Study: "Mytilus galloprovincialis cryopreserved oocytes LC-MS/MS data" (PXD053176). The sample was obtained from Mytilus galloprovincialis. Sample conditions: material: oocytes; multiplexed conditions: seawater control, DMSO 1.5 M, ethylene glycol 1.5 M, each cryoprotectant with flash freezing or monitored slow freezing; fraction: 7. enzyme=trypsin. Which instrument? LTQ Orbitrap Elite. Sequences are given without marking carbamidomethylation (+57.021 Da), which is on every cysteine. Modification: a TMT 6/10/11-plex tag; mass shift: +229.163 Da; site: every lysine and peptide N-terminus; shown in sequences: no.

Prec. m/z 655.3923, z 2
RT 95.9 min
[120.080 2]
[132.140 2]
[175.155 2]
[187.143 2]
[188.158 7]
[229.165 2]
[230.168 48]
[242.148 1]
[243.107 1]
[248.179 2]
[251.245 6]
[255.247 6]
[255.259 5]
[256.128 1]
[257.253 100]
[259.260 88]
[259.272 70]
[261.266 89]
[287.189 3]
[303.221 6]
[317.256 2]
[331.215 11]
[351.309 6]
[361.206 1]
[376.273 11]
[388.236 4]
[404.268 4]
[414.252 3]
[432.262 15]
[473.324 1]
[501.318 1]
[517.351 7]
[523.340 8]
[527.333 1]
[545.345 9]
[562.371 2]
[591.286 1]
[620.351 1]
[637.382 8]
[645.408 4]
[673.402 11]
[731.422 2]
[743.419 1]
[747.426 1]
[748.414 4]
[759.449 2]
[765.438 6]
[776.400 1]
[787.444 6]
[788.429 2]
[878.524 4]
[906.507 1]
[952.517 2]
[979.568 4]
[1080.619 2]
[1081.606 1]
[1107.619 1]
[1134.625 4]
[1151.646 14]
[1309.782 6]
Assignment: TTLQNFK
P(correct): 99%
Alternatives: -
Explained intensity: 29%
Bonds covered: 6 of 6
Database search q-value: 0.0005
Protein: EF-hand domain-containing protein (MGAL_10B079680, A0A8B6CJY1)
Location: 60-66
Neutral mass: 1308.770 Da
Residues whose order the peaks leave open: none
Identified fragments: 120.08 (Imm-F); 230.17 (intact tag); 303.22 (a1); 331.22 (b1); 376.27 (y1); 404.27 (a2); 414.25 (b2-H2O); 432.26 (b2); 517.35 (a3); 523.34 (y2); 527.33 (b3-H2O); 545.35 (b3); 620.35 (y3-NH3); 637.38 (y3); 645.41 (a4); 673.40 (b4); 747.43 (y4-H2O); 748.41 (y4-NH3); 759.45 (a5); 765.44 (y4); 787.44 (b5); 878.52 (y5); 979.57 (y6); 1309.78 (precursor)